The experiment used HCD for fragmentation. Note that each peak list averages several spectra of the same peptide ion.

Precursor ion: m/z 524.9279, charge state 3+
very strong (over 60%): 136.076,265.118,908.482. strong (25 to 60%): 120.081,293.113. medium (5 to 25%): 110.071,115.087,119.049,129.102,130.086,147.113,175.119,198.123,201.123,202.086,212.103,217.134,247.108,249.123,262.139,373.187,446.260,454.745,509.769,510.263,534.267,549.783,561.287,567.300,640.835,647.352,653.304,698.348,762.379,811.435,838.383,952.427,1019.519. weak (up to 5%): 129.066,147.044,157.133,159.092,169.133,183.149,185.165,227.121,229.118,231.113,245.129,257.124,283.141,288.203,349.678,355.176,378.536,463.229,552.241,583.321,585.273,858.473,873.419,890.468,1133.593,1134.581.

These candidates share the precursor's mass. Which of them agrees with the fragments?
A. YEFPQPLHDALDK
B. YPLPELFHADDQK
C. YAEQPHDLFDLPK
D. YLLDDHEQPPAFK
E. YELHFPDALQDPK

Pick A, YEFPQPLHDALDK. Per candidate, the matched b and y ions number 13 for A, 1 for B, 1 for C, 1 for D and 3 for E.

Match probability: 0.99
Fragment annotation: 110.07 immonium H; 120.08 immonium F; 129.10 y1-H2O; 130.09 y1-NH3; 136.08 immonium Y; 147.11 y1; 201.12 internal-LD-CO; 217.13 internal-FP-CO; 229.12 internal-LD; 245.13 internal-FP; 262.14 y2; 265.12 a2; 293.11 b2; 349.68 y6^2+; 373.19 internal-FPQ; 378.54 y10^3+; 446.26 y4; 454.75 y8^2+; 463.23 internal-PLHD; 509.77 y9-H2O^2+; 510.26 y9-NH3^2+; 534.27 internal-PLHDA; 561.29 y5; 567.30 y10^2+; 640.84 y11^2+; 647.35 internal-PLHDAL; 698.35 y6; 811.44 y7; 890.47 y8-H2O; 908.48 y8; 1019.52 y9-NH3; 1133.59 y10; 1134.58 y10 13C